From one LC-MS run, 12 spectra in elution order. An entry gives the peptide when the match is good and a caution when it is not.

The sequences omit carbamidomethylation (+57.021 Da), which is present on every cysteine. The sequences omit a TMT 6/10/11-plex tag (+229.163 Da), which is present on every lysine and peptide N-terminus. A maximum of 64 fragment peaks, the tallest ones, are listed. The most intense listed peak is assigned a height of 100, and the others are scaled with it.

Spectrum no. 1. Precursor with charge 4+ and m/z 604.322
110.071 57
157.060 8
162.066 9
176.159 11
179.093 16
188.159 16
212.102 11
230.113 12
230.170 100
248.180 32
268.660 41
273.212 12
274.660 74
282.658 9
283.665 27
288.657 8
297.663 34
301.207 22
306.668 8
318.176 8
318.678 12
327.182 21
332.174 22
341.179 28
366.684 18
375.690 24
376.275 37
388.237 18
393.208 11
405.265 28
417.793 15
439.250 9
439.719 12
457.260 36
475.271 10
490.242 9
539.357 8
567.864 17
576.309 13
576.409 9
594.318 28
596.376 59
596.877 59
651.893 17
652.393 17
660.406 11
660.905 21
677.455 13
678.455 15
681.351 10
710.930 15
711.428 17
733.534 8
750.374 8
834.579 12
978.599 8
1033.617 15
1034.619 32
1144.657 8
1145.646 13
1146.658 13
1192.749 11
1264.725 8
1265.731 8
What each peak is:
ion	m/z
y1 +K	376.275
y2 +K	733.534
y3 +T	834.579
y3 2+	417.793
y6 2+ +GSV	539.357
y7 2+ +G	567.864
y8 2+ +G	596.376
y9 2+ +Q	660.406
y10 2+ +T	710.930
b1 +A	301.207
b2 +S	388.237
b3 +S	475.271
b4 2+ +H	306.668
y9-NH3 2+	651.893
b3-H2O	457.260
b4-H2O	594.318
b4-H2O 2+	297.663
b5-H3PO4	681.351
b5-H3PO4 2+	341.179
a1	273.212
imm. H	110.071
whole tag	230.170
y8 2+ iso1	596.877
y9-NH3 2+ iso1	652.393
y10 2+ iso1	711.428
Peptide candidates: {"ASSHS(+79.97)SQTQGGGSVTKK": "fairly confident", "ASS(+79.97)HSSQTQGGGSVTKK": "doubtful"}
Localization is not certain.
PTMs: phosphorylation on S5; Calculated mass: 2413.2571 Da; Order not shown by the fragments: S5-Q7, G12-V14

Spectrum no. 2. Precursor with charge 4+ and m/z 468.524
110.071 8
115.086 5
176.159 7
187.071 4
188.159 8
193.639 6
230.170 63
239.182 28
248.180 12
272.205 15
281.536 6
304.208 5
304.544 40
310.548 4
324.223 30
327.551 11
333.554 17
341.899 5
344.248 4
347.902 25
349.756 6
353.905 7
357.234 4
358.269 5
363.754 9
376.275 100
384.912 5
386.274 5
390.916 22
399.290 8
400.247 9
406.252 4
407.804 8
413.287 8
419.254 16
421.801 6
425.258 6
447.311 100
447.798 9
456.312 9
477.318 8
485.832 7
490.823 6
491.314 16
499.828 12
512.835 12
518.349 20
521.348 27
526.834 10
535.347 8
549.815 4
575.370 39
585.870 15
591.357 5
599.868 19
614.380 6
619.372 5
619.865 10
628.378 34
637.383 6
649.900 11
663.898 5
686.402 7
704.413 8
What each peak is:
ion	m/z
y1 +K	376.275
y2 +A	447.311
y3 +A	518.349
y4 +G	575.370
y5 +E	704.413
b1 +R	386.274
b1 2+	193.639
b3 2+ +KV	421.801
b3 3+	281.536
y5-H2O	686.402
b2-NH3 2+	363.754
b3-NH3 2+	413.287
b4-H3PO4 2+	456.312
b5-H3PO4 2+	499.828
b6-H3PO4 2+	535.347
b7-H3PO4 2+	599.868
b8-H3PO4 2+	628.378
b9-H3PO4 2+	663.898
internal EG	187.071
whole tag	230.170
Peptide candidates: {"RKVS(+79.97)SAEGAAK": "fairly confident", "RKVSS(+79.97)AEGAAK": "doubtful"}
Localization is not certain.
PTMs: phosphorylation on S4; Calculated mass: 1870.0646 Da; Order not shown by the fragments: K2-V3, S4-A6

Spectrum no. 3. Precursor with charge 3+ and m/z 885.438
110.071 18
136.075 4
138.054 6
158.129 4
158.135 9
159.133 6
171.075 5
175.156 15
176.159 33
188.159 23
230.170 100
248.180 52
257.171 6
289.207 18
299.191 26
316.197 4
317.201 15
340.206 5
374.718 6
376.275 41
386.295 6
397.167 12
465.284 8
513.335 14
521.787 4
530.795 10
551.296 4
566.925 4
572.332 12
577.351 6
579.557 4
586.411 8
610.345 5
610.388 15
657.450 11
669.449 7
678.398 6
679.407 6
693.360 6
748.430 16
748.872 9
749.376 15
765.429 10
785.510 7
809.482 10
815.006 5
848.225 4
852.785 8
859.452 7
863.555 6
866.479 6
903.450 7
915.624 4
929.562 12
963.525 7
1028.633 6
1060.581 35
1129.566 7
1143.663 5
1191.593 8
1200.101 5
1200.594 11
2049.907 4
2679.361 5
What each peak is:
ion	m/z
y1 +K	376.275
y4 +GGS	577.351
y5 +T	678.398
y6 +S	765.429
y7 +T	866.479
y8 +P	963.525
y9 +P	1060.581
y9 2+	530.795
y20 2+	1129.566
b1 +S(+79.97)	397.167
y9-H2O 2+	521.787
b12-H3PO4 2+	748.872
precursor-H3PO4 3+	852.785
imm. H	110.071
whole tag	230.170
b12-H3PO4 2+ iso1	749.376
Peptide candidates: {"S(+79.97)PSHSSSNRPFTPPTSTGGSK": "fairly confident"}
PTMs: phosphorylation on S1; Calculated mass: 2653.2903 Da; Order not shown by the fragments: P2-T12, G18-S20

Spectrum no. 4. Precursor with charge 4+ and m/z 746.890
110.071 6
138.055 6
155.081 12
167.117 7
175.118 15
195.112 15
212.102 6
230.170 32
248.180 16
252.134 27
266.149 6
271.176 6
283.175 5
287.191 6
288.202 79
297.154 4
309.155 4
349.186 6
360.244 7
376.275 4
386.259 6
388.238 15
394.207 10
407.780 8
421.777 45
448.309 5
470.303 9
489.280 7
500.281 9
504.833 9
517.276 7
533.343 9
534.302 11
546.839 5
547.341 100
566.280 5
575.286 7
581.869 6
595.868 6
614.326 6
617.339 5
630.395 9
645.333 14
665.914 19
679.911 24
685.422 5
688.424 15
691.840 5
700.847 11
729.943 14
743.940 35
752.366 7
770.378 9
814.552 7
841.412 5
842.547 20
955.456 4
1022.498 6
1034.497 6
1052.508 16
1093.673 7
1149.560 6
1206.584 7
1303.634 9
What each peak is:
ion	m/z
y1 +R	175.118
y2 +L	288.202
y4 +PD	500.281
y5 +N	614.326
b1 +G	287.191
b2 +T	388.238
b4 +PK	842.547
b4 2+	421.777
b5 2+ +P	470.303
b7 +PG	1093.673
b7 2+	547.341
b8 2+ +P	595.868
b10 2+ +PA	679.911
b11 2+ +Q	743.940
y2-NH3	271.176
y7-H3PO4	770.378
y8-H3PO4	841.412
y9-H3PO4	955.456
y10-H3PO4	1052.508
y11-H3PO4	1149.560
y11-H3PO4 2+	575.286
y12-H3PO4	1206.584
y13-H3PO4	1303.634
y14-H3PO4 2+	700.847
a2	360.244
a4	814.552
internal PG	155.081
internal PP-CO	167.117
internal PP	195.112
internal PN	212.102
internal PPG	252.134
internal PPA	266.149
internal PAQ	297.154
internal PPN	309.155
internal PPGP	349.186
internal PPAQ	394.207
internal PPGPPA	517.276
whole tag	230.170
Peptide candidates: {"GTPKPPGPPAQPPGPPNASS(+79.97)NPDLR": "tentative", "GTPKPPGPPAQPPGPPNAS(+79.97)SNPDLR": "tentative"}
Localization is not certain.

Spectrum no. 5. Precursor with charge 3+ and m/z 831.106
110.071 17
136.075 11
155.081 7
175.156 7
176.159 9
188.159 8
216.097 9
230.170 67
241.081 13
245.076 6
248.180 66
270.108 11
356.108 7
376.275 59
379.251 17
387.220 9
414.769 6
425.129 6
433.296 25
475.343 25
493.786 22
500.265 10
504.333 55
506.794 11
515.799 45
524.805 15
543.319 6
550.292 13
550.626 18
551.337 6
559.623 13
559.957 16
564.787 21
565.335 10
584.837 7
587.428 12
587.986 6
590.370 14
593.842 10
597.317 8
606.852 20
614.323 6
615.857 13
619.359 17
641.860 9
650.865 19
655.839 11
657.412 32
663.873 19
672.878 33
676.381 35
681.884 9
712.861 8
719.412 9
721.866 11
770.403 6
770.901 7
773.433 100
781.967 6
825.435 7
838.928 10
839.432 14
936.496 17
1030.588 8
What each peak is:
ion	m/z
y1 +K	376.275
y2 +G	433.296
y3 +A	504.333
y4 +D	619.359
y5 +G	676.381
y6 +P	773.433
y6 2+	387.220
y7 +Y	936.496
b1 +K	587.428
b6 2+	564.787
b7 2+ +V	614.323
b9 2+ +TN	721.866
b3-H3PO4 2+	379.251
b4-H3PO4 2+	414.769
b6-H3PO4	1030.588
b6-H3PO4 2+	515.799
b7-H3PO4 2+	565.335
b8-H3PO4 2+	615.857
b8-H2O 2+	655.839
b9-H3PO4 2+	672.878
b9-H2O 2+	712.861
precursor-NH3 3+	825.435
internal PG	155.081
internal TN	216.097
internal PGD	270.108
imm. Y	136.075
whole tag	230.170
Peptide candidates: {"KTS(+79.97)ASDVTNIYPGDAGK": "leaning", "KT(+79.97)SASDVTNIYPGDAGK": "doubtful"}
Localization is not certain.

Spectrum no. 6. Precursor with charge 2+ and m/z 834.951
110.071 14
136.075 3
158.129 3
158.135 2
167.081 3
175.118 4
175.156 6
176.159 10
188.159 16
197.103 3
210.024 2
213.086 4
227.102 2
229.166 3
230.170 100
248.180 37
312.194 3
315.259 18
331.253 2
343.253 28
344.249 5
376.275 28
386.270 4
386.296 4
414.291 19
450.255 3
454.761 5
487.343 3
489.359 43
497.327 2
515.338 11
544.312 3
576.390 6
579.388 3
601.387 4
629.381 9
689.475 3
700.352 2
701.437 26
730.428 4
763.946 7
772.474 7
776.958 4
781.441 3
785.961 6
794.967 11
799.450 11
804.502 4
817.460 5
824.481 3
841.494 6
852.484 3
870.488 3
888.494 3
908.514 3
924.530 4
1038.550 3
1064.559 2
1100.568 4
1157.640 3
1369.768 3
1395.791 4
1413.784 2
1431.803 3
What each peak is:
ion	m/z
y1 +K	376.275
y2 +L	489.359
y4 +PD	701.437
y5 +A	772.474
b1 +L	343.253
b2 +A	414.291
b3 +T	515.338
b4 +N	629.381
b5 +T	730.428
y6-H3PO4	841.494
y9-H3PO4	1157.640
b3-H2O	497.327
b6-H3PO4	799.450
b7-H3PO4	870.488
a1	315.259
a2	386.296
a3	487.343
a4	601.387
precursor-H3PO4 2+	785.961
internal PD	213.086
whole tag	230.170
Peptide candidates: {"LATNTS(+79.97)APDLK": "confident"}
PTMs: phosphorylation on S6; Calculated mass: 1667.8901 Da; Order not shown by the fragments: P8-D9

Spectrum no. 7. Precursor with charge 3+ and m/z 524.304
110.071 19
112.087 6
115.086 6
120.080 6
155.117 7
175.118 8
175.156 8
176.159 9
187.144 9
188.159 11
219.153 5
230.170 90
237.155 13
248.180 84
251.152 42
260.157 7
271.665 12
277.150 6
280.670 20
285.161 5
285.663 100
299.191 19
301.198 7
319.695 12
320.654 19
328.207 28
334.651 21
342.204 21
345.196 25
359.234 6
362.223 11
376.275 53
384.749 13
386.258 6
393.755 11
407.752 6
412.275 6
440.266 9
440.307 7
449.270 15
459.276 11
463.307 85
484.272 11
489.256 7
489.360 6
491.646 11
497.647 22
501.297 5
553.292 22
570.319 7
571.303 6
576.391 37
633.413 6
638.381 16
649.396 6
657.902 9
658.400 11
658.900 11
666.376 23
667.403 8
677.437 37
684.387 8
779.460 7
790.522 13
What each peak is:
ion	m/z
y1 +K	376.275
y2 +S	463.307
y3 +L	576.391
y4 +T	677.437
y5 +L	790.522
b1 +D	345.196
b2 +R	501.297
b2 2+	251.152
b3 2+ +S(+79.97)	334.651
b2-NH3	484.272
b3-H3PO4	570.319
b3-H3PO4 2+	285.663
b4-H3PO4 2+	342.204
b6-H3PO4 2+	449.270
b6-H2O 2+	489.256
precursor-H3PO4 3+	491.646
imm. R-NH3	112.087
whole tag	230.170
Peptide candidates: {"DRS(+79.97)ILTLSK": "confident"}
PTMs: phosphorylation on S3; Calculated mass: 1569.8897 Da; Order not shown by the fragments: none

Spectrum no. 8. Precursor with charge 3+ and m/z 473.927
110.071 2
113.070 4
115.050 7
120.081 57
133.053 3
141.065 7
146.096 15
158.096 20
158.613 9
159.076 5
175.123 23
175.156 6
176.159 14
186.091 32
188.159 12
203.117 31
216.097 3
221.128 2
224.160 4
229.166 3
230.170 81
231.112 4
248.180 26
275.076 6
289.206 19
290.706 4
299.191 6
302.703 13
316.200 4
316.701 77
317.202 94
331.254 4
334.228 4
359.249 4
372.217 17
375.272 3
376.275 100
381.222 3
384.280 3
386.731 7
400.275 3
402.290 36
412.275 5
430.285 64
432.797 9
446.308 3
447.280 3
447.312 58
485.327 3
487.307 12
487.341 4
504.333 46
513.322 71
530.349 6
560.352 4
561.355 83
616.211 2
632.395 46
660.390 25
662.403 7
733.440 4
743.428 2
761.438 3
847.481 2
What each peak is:
ion	m/z
y1 +K	376.275
y2 +A	447.312
y2 2+	224.160
y3 +G	504.333
y4 +G	561.355
y5 +T	662.403
b1 +S	317.202
b2 +L	430.285
y1-NH3	359.249
y3-NH3	487.307
b2-H2O	412.275
b3-H3PO4	513.322
b4-H3PO4	660.390
b5-H3PO4	761.438
a1	289.206
a2	402.290
internal GG	115.050
internal TG-H2O	141.065
internal TG	159.076
internal TGG	216.097
imm. F	120.081
whole tag	230.170
Peptide candidates: {"SLT(+79.97)FTGGAK": "confident"}
PTMs: phosphorylation on T3; Calculated mass: 1418.7576 Da; Order not shown by the fragments: T3-F4

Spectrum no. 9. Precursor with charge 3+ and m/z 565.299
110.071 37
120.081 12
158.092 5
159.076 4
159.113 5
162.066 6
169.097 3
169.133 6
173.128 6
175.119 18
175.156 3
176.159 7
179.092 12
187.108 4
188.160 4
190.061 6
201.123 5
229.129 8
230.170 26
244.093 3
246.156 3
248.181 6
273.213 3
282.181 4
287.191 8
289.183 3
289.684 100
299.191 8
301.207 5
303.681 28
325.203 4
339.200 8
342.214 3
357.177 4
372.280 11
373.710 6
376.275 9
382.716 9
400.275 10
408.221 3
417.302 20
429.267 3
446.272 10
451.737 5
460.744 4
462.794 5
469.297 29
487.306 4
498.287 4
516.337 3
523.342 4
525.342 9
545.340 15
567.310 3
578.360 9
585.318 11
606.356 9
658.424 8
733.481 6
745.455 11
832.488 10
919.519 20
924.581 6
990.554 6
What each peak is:
ion	m/z
y1 +R	175.119
y2 +A	246.156
y4 +SL	446.272
y5 +V	545.340
y6 +I	658.424
y7 +S	745.455
y8 +S	832.488
y9 +S	919.519
y10 +A	990.554
b1 +G	287.191
b2 +I	400.275
y1-NH3	158.092
y2-NH3	229.129
y3-NH3	342.214
b3-H3PO4	469.297
b4-H3PO4	606.356
b4-H3PO4 2+	303.681
b5-H3PO4 2+	339.200
b6-H3PO4 2+	382.716
a2	372.280
internal AS	159.076
internal VS-CO	159.113
internal VS-H2O	169.097
internal SI-CO	173.128
internal VS	187.108
internal SI	201.123
imm. H	110.071
whole tag	230.170
Peptide candidates: {"GIS(+79.97)HASSSIVSLAR": "confident"}
PTMs: phosphorylation on S3; Calculated mass: 1692.8763 Da; Order not shown by the fragments: S3-H4, S11-L12

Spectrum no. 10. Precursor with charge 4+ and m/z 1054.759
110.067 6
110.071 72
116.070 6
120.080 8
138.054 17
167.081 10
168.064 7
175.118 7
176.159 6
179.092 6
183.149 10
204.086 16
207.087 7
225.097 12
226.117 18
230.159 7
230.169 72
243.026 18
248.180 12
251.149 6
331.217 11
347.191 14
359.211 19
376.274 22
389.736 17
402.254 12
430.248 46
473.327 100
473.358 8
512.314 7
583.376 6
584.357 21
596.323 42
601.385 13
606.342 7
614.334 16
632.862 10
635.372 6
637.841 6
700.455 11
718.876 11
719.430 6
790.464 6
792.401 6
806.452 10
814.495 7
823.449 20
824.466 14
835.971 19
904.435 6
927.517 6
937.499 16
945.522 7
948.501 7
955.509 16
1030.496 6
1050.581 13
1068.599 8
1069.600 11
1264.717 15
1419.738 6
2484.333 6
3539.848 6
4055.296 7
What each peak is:
ion	m/z
y1 +K	376.274
y2 +P	473.327
y3 +Q	601.385
y4 +V	700.455
y5 +N	814.495
y9	1264.717
y9 2+	632.862
b1 +E	359.211
b2 +A	430.248
b4 +PS	614.334
b6 +PL	824.466
b7 +M	955.509
b8 +I	1068.599
y3-H2O	583.376
y3-NH3	584.357
b4-H2O	596.323
b6-H2O	806.452
b7-H2O	937.499
b8-H2O	1050.581
b10-H3PO4 2+	637.841
a1	331.217
a2	402.254
a7	927.517
internal PQ	226.117
internal IH	251.149
imm. H	110.071
imm. F	120.080
whole tag	230.169
b8 iso1	1069.600
Peptide candidates: {"EAPSPLMIHS(+79.97)PQMSQFQSLTHQS(+79.97)PPQQNVQPK": "tentative", "EAPSPLMIHS(+79.97)PQMS(+79.97)QFQSLTHQSPPQQNVQPK": "doubtful", "EAPSPLMIHS(+79.97)PQMSQFQS(+79.97)LTHQSPPQQNVQPK": "doubtful", "EAPSPLMIHS(+79.97)PQMSQFQSLT(+79.97)HQSPPQQNVQPK": "doubtful"}
Localization is not certain.

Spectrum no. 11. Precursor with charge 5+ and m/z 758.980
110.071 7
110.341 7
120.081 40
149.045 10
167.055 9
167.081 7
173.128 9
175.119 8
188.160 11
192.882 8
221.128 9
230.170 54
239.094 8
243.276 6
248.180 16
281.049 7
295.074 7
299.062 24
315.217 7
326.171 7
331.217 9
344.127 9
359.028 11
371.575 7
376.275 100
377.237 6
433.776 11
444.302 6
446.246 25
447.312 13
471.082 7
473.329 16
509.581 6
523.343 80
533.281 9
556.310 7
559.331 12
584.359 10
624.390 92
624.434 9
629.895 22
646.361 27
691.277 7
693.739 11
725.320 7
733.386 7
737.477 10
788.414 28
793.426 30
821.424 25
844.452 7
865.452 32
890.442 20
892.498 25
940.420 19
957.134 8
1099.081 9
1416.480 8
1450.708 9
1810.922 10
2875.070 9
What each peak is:
ion	m/z
y1 +K	376.275
y2 +F	523.343
y3 +T	624.390
y4 +I	737.477
b1 +T	331.217
b2 +D	446.246
b3 +S	533.281
b4 +L	646.361
b5 +F	793.426
b6 +V	892.498
b12 2+	788.414
b14-H3PO4 2+	865.452
b18-H3PO4 2+	1099.081
internal PMD	344.127
imm. F	120.081
whole tag	230.170
Peptide candidates: {"TDSLFVLPSRDDAT(+79.97)PVRDEPMDAESITFK": "fairly confident"}
PTMs: phosphorylation on T14; Calculated mass: 3789.8578 Da; Order not shown by the fragments: L7-D12, A13-S25

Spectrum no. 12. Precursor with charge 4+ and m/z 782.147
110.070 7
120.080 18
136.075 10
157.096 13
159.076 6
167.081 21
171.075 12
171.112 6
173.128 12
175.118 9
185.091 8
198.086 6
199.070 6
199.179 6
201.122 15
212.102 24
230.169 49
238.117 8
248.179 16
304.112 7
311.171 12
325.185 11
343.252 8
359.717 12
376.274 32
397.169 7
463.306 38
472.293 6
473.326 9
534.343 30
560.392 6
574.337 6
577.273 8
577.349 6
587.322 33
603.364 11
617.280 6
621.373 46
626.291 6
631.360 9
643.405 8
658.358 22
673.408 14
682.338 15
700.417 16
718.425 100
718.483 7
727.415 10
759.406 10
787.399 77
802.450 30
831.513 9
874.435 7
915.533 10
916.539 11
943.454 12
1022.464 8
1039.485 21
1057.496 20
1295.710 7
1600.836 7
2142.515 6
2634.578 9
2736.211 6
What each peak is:
ion	m/z
y1 +K	376.274
y2 +S	463.306
y3 +A	534.343
y4 +S	621.373
y5 +P	718.425
y5 2+	359.717
y6 +L	831.513
b1 +L	343.252
b2 +E	472.293
b3 +D	587.322
b4 +A	658.358
b5 +E	787.399
b6 +S	874.435
y4-H2O	603.364
y5-H2O	700.417
b7-H3PO4	943.454
b8-H3PO4	1057.496
a5	759.406
internal PS-CO	157.096
internal SA	159.076
internal PS-H2O	167.081
internal SL-CO	173.128
internal PS	185.091
internal SL	201.122
internal NP	212.102
internal STD	304.112
internal PNL	325.185
whole tag	230.169
Peptide candidates: {"LEDAESS(+79.97)NPNLQSLLSTDALPSASK": "leaning", "LEDAESSNPNLQS(+79.97)LLSTDALPSASK": "doubtful", "LEDAESSNPNLQSLLS(+79.97)TDALPSASK": "doubtful", "LEDAESSNPNLQSLLST(+79.97)DALPSASK": "doubtful"}
Localization is not certain.

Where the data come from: Sample: Homo sapiens. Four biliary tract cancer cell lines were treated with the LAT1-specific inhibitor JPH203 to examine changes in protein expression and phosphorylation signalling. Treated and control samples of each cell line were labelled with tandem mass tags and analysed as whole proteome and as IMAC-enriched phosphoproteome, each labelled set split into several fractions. Experimental condition: strain: KKU-213; material: biliary tract cancer cells; extract: IMAC phosphopeptide enrichment. Protease used: trypsin. Mass spectrometer: Q Exactive.